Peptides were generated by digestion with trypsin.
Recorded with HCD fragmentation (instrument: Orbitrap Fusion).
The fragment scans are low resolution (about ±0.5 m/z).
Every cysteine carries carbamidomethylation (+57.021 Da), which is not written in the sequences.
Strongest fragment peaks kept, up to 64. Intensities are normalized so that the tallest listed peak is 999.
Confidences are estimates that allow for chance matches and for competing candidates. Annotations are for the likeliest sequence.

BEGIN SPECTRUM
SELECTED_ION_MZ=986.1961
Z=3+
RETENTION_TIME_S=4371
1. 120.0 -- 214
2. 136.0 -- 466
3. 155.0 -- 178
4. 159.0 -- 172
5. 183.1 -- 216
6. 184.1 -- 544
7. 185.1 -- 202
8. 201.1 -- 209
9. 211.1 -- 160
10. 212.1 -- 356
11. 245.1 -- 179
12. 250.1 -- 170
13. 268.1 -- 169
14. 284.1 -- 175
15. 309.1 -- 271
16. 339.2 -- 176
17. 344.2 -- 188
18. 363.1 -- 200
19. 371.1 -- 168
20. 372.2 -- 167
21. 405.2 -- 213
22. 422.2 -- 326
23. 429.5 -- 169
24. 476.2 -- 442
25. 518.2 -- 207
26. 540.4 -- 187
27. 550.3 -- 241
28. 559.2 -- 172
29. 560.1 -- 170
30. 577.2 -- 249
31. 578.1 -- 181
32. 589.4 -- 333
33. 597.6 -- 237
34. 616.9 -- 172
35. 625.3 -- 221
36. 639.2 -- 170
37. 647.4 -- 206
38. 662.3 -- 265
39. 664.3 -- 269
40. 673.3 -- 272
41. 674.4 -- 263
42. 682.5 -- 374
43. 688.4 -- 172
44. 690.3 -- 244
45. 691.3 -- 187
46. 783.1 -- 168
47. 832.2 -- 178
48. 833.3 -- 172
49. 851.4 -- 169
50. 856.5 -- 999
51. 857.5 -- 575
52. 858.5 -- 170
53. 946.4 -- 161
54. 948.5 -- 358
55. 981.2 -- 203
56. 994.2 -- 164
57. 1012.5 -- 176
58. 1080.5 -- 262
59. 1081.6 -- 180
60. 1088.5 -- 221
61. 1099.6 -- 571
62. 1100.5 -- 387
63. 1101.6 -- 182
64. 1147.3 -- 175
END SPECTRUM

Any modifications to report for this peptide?
Yes. Present: a heavy SILAC label on K27.

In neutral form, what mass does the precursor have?
It comes to 2955.566 Da, via (m/z − 1.00728) × 3.

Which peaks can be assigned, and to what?
155.0 y1; 268.1 y2; 339.2 y3; 476.2 y4; 589.4 y5; 688.4 y6; 856.5 y8; 1099.6 y10; 550.3 y10 2+; 832.2 y15 2+; 1147.3 y21 2+; 212.1 b2; 309.1 b3; 422.2 b4; 664.3 b6; 1080.5 b10; 250.1 y2-H2O; 405.2 b4-NH3; 518.2 b5-NH3; 682.5 b13-H2O 2+; 184.1 a2; 948.5 y26 3+ or b9-NH3; 136.0 imm Y; 857.5 y8 isotope; 1100.5 y10 isotope

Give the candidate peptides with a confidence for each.
NPPILEATEDLTSLSYLNEPAVLHAIK[Label:13C(6)15N(2)]
Certainty: 99%
Competing matches: n/a

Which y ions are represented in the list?
y1, y2, y3, y4, y5, y6, y8, y10, y15 and y21.